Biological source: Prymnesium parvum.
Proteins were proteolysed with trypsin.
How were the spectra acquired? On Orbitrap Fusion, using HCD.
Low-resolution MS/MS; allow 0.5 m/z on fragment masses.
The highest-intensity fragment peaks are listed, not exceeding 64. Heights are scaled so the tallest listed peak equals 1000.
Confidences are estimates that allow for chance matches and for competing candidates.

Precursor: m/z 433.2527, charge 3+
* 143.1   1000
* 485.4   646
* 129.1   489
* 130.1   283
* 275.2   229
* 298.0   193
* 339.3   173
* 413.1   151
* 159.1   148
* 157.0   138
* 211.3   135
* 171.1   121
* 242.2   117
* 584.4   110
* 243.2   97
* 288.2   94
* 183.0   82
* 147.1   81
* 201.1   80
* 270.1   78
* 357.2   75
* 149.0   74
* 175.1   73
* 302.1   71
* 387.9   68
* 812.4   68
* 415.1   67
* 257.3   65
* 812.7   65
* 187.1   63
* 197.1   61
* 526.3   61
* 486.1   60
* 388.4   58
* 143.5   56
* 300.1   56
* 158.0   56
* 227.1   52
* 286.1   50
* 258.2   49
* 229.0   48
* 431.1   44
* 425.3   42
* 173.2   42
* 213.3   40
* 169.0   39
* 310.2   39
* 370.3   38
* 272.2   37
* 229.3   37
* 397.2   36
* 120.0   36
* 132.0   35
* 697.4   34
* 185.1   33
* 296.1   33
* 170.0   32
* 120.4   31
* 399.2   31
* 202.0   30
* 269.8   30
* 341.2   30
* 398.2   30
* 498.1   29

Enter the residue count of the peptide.
Number of residues: 11.

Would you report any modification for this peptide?
No, there is none to report.

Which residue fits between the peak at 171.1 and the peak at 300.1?
Taking the difference yields 129.0, in agreement with glutamate (E), residue mass 129.0.

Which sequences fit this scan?
GIEWDLVPLKK (very strong, 99%)

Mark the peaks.
y(1)+ +K 147.1
y(2)+ +K 275.2
y(3)+ +L 388.4
y(4)+ +P 485.4
y(5)+ +V 584.4
y(6)+ +L 697.4
b(2)+ +GI 171.1
b(3)+ +E 300.1
y(1)-H2O+ 129.1
y(3)-H2O+ 370.3
a(2)+ 143.1
imm(W) 159.1

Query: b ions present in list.
b2 and b3.

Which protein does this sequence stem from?
cGMP-dependent protein kinase (AB1Y20_012674, A0AB34ILH4), residues 986 to 996.